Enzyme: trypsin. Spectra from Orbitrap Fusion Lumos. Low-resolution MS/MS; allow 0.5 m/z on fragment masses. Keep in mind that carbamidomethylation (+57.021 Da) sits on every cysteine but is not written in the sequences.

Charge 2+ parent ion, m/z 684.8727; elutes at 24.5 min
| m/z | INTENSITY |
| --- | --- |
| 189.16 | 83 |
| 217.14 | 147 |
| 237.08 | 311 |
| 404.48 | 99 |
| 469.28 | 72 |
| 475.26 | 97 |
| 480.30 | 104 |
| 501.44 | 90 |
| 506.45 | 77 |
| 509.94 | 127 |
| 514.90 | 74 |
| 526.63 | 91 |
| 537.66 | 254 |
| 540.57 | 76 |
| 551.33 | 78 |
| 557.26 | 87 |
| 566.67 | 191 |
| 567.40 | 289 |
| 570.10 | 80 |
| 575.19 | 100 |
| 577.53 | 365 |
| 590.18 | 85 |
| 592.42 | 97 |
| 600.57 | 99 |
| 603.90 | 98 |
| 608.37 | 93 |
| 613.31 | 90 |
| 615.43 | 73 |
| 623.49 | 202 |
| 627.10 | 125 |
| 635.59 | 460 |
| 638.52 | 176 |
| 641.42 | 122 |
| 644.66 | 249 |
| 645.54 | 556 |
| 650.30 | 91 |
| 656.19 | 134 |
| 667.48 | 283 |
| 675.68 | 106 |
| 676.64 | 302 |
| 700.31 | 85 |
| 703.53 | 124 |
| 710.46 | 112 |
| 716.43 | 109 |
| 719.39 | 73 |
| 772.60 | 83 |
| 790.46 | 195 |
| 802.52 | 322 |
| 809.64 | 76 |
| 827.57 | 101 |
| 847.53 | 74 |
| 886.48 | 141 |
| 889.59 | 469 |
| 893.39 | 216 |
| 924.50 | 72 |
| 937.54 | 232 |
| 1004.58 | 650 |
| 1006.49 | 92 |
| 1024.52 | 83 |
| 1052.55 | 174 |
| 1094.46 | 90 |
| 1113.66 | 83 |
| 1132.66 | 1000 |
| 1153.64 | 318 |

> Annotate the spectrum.
501.44 -> y4 | 802.52 -> y7 +PGF | 889.59 -> y8 +S | 1004.58 -> y9 +D | 1132.66 -> y10 +K | 635.59 -> y11++ +H | 237.08 -> b2 +VH | 480.30 -> b4 +KD | 567.40 -> b5 +S

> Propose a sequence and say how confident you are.
VHKDSPGFIVNR
Estimated confidence: firm, 99%